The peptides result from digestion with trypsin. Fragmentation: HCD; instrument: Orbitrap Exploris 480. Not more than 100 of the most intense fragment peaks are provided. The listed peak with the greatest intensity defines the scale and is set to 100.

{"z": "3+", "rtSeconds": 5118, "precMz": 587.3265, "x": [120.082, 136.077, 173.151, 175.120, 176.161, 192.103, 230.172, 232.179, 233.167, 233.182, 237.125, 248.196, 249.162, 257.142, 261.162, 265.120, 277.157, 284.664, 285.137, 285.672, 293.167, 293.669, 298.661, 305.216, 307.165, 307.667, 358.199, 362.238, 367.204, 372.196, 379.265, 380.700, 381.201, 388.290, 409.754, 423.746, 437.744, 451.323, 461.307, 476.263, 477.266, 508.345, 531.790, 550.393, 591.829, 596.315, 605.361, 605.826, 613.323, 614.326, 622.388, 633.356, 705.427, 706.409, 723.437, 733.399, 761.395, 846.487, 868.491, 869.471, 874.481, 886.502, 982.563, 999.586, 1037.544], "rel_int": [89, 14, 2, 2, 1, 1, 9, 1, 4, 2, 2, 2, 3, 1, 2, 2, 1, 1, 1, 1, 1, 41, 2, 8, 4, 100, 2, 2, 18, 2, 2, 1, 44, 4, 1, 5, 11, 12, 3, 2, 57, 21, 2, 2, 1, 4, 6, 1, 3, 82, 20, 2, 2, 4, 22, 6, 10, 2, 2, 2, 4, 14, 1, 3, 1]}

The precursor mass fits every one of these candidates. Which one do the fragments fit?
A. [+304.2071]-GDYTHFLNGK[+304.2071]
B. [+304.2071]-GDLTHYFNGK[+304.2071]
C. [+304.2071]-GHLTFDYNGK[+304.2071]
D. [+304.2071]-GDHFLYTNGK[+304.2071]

Option: D; peptide: [+304.2071]-GDHFLYTNGK[+304.2071].

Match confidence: 90%
Fragment annotation: F immonium at 120.082, Y immonium at 136.077, FL-CO internal at 233.167, YT-CO internal at 237.125, LY-CO internal at 249.162, HF-CO internal at 257.142, FL internal at 261.162, YT internal at 265.120, LY internal at 277.157, HF internal at 285.137, b3-H2O++ at 298.661, whole tag at 305.216, b3++ at 307.667, b1+ at 362.238, b4-H2O++ at 372.196, b4++ at 381.201, b5++ at 437.744, y1+ at 451.323, b2+ at 477.266, y2+ at 508.345, b3-H2O+ at 596.315, y3-NH3+ at 605.361, b3+ at 614.326, y3+ at 622.388, y8-H2O++ at 633.356, y4-H2O+ at 705.427, y4-NH3+ at 706.409, y4+ at 723.437, a4+ at 733.399, b4+ at 761.395, a5+ at 846.487, y5-H2O+ at 868.491, y5-NH3+ at 869.471, b5+ at 874.481, y5+ at 886.502, y6-NH3+ at 982.563, y6+ at 999.586, b6+ at 1037.544